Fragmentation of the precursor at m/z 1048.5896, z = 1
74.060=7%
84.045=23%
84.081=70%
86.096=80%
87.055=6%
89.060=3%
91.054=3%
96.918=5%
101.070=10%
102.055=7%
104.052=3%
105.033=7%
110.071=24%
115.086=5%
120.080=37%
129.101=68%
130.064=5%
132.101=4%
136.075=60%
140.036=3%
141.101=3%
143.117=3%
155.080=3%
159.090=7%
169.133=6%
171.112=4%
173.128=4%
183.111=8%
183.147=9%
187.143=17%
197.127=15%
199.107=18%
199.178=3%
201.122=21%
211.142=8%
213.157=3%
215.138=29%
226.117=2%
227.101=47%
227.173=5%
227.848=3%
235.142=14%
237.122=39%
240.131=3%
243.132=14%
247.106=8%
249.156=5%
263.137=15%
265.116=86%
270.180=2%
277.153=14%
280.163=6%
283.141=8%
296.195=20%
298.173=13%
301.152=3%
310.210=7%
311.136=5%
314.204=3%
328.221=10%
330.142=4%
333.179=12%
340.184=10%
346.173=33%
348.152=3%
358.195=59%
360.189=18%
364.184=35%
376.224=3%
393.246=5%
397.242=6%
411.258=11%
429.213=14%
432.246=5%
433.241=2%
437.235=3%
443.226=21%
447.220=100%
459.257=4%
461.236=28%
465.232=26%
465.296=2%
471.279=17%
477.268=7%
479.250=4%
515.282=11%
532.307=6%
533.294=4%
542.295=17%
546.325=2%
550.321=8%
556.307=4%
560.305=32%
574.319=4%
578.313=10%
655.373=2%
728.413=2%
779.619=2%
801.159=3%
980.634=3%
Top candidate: TYVTILPEL [99%]
Calculated monoisotopic mass: 1047.5852 Da
Intensity explained: 45%
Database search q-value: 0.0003
Neutral mass: 1047.582 Da
Interpreted peaks: [(74.060, "a1"), (84.045, "E-H2O immonium"), (86.096, "L/I immonium"), (102.055, "E immonium"), (132.101, "y1"), (136.075, "Y immonium"), (237.122, "a2"), (243.132, "y2-H2O"), (265.116, "b2"), (296.195, "internal VTI-H2O"), (310.210, "internal TIL-H2O"), (314.204, "internal VTI"), (328.221, "internal TIL"), (340.184, "y3-H2O"), (358.195, "y3"), (364.184, "b3"), (437.235, "a4"), (447.220, "b4-H2O"), (465.232, "b4"), (471.279, "y4"), (477.268, "internal YVTI"), (550.321, "a5"), (560.305, "b5-H2O"), (578.313, "b5")]

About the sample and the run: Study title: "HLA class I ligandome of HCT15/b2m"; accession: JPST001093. This one is from Homo sapiens. Keep in mind that nobody digested this sample with a protease before measuring it. Data were collected on Q Exactive.